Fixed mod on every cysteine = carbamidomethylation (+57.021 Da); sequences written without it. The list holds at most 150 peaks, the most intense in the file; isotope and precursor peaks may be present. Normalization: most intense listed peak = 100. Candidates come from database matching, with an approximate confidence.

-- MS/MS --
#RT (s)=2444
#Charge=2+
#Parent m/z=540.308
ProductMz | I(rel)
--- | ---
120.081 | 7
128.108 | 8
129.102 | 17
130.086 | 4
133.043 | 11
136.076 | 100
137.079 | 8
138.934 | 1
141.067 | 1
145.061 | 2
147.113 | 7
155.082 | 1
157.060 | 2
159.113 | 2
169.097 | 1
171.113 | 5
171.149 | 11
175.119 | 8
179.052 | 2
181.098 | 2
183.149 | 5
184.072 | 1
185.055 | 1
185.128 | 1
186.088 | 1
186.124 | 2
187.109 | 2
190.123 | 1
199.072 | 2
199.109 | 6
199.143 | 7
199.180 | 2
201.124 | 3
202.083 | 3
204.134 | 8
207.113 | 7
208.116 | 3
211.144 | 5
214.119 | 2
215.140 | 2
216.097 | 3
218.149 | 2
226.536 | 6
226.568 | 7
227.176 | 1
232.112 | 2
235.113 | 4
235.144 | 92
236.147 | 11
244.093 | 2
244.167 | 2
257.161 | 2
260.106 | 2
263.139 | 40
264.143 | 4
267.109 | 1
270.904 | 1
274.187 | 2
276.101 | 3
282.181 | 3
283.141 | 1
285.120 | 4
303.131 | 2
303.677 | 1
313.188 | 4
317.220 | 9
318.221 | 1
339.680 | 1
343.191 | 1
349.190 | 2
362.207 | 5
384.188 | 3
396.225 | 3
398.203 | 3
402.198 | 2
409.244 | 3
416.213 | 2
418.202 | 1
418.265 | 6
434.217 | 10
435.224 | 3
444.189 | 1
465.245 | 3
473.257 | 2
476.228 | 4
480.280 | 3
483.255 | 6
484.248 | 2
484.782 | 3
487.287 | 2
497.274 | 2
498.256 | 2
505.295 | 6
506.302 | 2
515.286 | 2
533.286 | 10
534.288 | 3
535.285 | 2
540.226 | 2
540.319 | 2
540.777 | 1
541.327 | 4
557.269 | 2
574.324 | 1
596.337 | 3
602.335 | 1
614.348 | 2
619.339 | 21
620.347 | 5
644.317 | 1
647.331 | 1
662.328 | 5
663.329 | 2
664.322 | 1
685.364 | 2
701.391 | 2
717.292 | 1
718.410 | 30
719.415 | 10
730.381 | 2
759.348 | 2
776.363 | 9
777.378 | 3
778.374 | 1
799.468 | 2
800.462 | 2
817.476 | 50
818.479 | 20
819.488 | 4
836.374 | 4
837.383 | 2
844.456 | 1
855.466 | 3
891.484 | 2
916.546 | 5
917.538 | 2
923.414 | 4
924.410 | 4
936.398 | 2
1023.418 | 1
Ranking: {"YVVVNSTLGK": "very strong"}
Modifications: none
Molecular formula: C49H82N12O15
Theoretical neutral mass: 1078.6023 Da
Bond coverage: 9 of 9
Protein match: PDZ domain-containing protein (Ferpe_0387, H9UAI4)
Neutral mass: 1078.601 Da
Termini: one end was not made by the enzyme
Order taken from the database: none
Annotated peaks: 147.113 y1, 204.134 y2, 317.220 y3, 418.265 y4, 505.295 y5, 619.339 y6, 718.410 y7, 817.476 y8, 409.244 y8²⁺, 916.546 y9, 263.139 b2, 362.207 b3, 129.102 y1-H2O, 130.086 y1-NH3, 186.124 y2-H2O, 187.109 y2-NH3, 487.287 y5-H2O, 799.468 y8-H2O, 235.144 a2, 171.113 int LG, 171.149 int VV-CO, 184.072 int NS-H2O, 199.143 int VV, 202.083 int NS, 214.119 int VN, 215.140 int TL, 285.120 int NST-H2O, 303.131 int NST, 313.188 int VVN, 402.198 int VNST, 416.213 int NSTL, 136.076 imm(Y), 137.079 imm(Y) isotope, 236.147 a2 isotope, 264.143 b2 isotope, 318.221 y3 isotope, 506.302 y5 isotope, 620.347 y6 isotope, 719.415 y7 isotope, 818.479 y8 isotope, 819.488 y8 2nd isotope

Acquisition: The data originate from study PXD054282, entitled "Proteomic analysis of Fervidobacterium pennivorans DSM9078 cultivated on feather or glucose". The sample is from Fervidobacterium pennivorans DSM 9078. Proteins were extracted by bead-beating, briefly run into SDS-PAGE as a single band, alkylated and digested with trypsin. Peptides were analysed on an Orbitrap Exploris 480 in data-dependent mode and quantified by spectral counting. Sample details: strain: DSM 9078; genome: CP003260. Peptides were produced with trypsin as the protease. Data acquired on Orbitrap Exploris 480.